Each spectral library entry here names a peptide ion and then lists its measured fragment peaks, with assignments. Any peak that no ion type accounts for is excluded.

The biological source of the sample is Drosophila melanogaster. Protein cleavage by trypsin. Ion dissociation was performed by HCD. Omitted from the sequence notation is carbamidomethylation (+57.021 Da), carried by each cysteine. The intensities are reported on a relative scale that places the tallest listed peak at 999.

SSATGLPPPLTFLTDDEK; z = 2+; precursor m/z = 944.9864
159.077 35 internal SA
195.114 43 internal PP
228.099 86 b3-H2O
258.146 61 y2-H2O
276.157 63 y2
343.198 38 internal ATGL
386.168 176 b5-H2O
404.179 98 b5
405.251 42 internal LPPP
489.268 101 a6
499.253 202 b6-H2O
517.264 96 b6
607.259 35 y5
638.329 125 y11²⁺
686.856 195 y12²⁺
720.346 43 y6
867.414 49 y7
968.460 70 y8
1178.598 181 y10
1275.652 208 y11
1354.696 70 y12-H2O
1372.705 999 y12
Certainty: confident, 99%

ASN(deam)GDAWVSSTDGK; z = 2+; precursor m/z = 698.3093
129.103 344 y1-H2O
130.087 145 y1-NH3
131.082 242 a2
141.066 136 b2-H2O
147.113 248 y1
159.077 187 b2
159.092 242 W immonium
186.125 262 y2-H2O
204.136 270 y2
256.094 133 b3-H2O
288.084 191 internal N(deam)GD
375.116 144 internal SN(deam)GD
428.144 203 b5-H2O
446.154 230 b5
507.245 276 y5
594.276 999 y6
693.344 872 y7
703.273 136 b7
879.425 645 y8
950.463 401 y9
1122.515 156 y11
Certainty: confident, 99%

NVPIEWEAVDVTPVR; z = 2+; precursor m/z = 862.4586
175.120 119 y1
183.150 999 internal PI-CO
186.124 875 a2
211.145 642 internal PI
214.119 271 b2
311.173 104 b3
316.131 76 internal EW
340.188 835 internal PIE
354.215 78 y3-NH3
371.241 341 y3
472.290 306 y4
526.268 207 internal PIEW
571.359 410 y5
655.312 225 internal PIEWE
686.386 604 y6
726.350 202 internal PIEWEA
755.901 243 y13²⁺
785.455 446 y7
856.492 847 y8
967.525 73 y9-H2O
985.535 727 y9
1171.615 933 y10
1282.648 122 y11-H2O
1300.657 882 y11
1413.740 117 y12
1510.796 661 y13
Certainty: confident, 99%